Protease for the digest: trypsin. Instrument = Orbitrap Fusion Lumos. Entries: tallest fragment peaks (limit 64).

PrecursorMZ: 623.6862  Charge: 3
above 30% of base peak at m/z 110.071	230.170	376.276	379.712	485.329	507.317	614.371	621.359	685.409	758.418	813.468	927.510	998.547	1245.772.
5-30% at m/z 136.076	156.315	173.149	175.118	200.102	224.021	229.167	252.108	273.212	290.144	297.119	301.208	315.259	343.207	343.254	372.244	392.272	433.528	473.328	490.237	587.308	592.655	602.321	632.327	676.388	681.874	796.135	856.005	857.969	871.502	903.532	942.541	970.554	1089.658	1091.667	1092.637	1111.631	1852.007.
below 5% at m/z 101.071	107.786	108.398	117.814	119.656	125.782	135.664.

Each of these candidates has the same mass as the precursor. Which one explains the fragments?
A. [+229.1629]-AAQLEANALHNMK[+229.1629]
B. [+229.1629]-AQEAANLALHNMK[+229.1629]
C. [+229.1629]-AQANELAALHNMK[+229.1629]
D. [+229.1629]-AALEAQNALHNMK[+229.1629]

Answer: D, [+229.1629]-AALEAQNALHNMK[+229.1629]. How many b and y ions match? 14 for A, 12 for B, 12 for C and 17 for D.

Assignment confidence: near certain, 99%
Assigned peaks: 376.28 [y1] | 507.32 [y2] | 621.36 [y3] | 758.42 [y4] | 379.71 [y4(2+)] | 871.50 [y5] | 942.54 [y6] | 301.21 [b1] | 372.24 [b2] | 485.33 [b3] | 614.37 [b4] | 685.41 [b5] | 813.47 [b6] | 927.51 [b7] | 998.55 [b8] | 1111.63 [b9] | 681.87 [b11(2+)] | 273.21 [a1] | 970.55 [a8] | 200.10 [internal AQ] | 252.11 [internal HN] | 101.07 [imm. Q] | 110.07 [imm. H] | 230.17 [tag ion]